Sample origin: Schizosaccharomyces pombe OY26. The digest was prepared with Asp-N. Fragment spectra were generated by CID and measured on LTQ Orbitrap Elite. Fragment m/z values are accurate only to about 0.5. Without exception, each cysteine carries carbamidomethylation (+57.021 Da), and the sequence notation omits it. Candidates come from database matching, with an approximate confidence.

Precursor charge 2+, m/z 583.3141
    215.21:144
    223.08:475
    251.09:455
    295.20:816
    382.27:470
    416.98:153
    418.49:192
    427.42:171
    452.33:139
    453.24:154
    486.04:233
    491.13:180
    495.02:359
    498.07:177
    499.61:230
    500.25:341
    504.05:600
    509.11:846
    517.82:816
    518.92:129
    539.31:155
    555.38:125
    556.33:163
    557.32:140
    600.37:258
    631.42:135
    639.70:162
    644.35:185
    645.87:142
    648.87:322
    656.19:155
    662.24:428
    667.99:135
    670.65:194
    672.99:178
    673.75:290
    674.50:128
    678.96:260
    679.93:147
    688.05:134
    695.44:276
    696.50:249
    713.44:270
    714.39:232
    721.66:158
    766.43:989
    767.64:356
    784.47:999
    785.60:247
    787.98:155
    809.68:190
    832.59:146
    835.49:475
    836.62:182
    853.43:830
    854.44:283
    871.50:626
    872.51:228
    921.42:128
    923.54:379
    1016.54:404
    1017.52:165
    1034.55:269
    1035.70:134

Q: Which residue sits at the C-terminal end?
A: L/I = leucine or isoleucine.

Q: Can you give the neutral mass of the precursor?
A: From (m/z − 1.00728) × 2 we get 1164.614 Da.

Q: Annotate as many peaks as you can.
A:
295.20: y2+
382.27: y3+
453.24: y4+
923.54: y8+
600.37: b5+
713.44: b6+
784.47: b7+
871.50: b8+
1034.55: b9+
517.82: b9++
695.44: b6-H2O+
766.43: b7-H2O+
1016.54: b9-H2O+
215.21: a2+
785.60: b7+ isotope
872.51: b8+ isotope
1035.70: b9+ isotope

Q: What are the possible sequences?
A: ELNSRLASYL
Match confidence: 0.98